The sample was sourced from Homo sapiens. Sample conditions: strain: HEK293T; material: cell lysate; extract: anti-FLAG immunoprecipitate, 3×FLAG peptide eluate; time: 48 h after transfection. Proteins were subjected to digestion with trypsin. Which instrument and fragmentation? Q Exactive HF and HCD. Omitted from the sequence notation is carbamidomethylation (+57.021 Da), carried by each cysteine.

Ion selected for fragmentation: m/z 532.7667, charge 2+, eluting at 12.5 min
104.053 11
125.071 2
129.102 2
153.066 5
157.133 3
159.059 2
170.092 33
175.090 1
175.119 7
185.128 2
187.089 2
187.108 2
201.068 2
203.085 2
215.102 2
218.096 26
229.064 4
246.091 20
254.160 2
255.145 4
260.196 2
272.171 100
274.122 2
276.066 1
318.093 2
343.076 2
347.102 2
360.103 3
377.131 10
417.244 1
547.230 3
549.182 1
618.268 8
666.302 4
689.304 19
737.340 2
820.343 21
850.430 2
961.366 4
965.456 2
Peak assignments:
ion	m/z
y1 +R	175.119
y6	666.302
y7 +A	737.340
y8 +L	850.430
y9 +D	965.456
b2 +VD	215.102
a2	187.108
Candidates, best first:
1) VDLASETSSR, probability 0.90
Calculated monoisotopic mass: 1063.5146 Da | Intensity explained: 7% | Source protein: RNA-binding protein 34 (RBM34, P42696) | Observed mass: 1063.519 Da | Order not shown by the fragments: S5-S9